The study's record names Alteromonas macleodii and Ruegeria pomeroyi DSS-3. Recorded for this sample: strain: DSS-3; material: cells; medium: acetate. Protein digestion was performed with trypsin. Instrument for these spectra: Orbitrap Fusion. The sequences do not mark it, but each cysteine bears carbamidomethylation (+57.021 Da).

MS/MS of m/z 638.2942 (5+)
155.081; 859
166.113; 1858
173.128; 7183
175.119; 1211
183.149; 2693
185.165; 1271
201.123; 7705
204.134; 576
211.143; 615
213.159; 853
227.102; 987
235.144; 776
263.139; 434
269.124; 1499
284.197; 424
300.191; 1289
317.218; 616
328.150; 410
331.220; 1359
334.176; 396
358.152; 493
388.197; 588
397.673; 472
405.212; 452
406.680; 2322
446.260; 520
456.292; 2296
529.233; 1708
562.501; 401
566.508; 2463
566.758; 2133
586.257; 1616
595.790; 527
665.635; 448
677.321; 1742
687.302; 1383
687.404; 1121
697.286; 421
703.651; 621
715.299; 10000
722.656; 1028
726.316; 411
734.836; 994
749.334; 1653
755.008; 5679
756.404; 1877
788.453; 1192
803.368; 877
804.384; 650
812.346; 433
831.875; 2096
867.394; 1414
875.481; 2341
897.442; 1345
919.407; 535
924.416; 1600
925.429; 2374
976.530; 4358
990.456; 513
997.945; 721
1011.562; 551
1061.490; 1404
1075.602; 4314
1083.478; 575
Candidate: ARGEDGEPIPGNFNAGHDYGTAGLSEEDRR, 0.99
PTMs: none
Formula: C132H199N43O50
Calculated monoisotopic mass: 3186.4351 Da
Error: -0.1 ppm
Share of listed intensity explained: 52%
Bonds covered: 17 of 29
From protein: Cytochrome c domain-containing protein (SPOA0039, Q5LLJ8)
Position in protein: 601-630
Measured neutral mass: 3186.435 Da
Interpreted peaks: 175.119 [y1], 331.220 [y2], 166.113 [y2++], 595.790 [y11++], 677.321 [y12++], 734.836 [y13++], 803.368 [y14++], 831.875 [y15++], 867.394 [y16++], 924.416 [y17++], 997.945 [y18++], 665.635 [y18+++], 703.651 [y19+++], 1083.478 [y20++], 722.656 [y20+++], 755.008 [y21+++], 529.233 [b5], 586.257 [b6], 715.299 [b7], 358.152 [b7++], 812.346 [b8], 406.680 [b8++], 925.429 [b9], 687.302 [y5-NH3], 726.316 [y13-NH3++], 697.286 [b7-H2O], 397.673 [b8-H2O++], 1061.490 [b11-H2O], 897.442 [a9], 155.081 [internal PG], 183.149 [internal PI-CO], 211.143 [internal PI], 227.102 [internal EP], 269.124 [internal PGN]
Probably mixed in: TVVTSTGALELGK (2+), giving 201.123 [b2], 204.134 [y2], 300.191 [b3], 317.218 [y3], 446.260 [y4], 687.404 [y7], 788.453 [y8], 875.481 [y9], 976.530 [y10], 1075.602 [y11]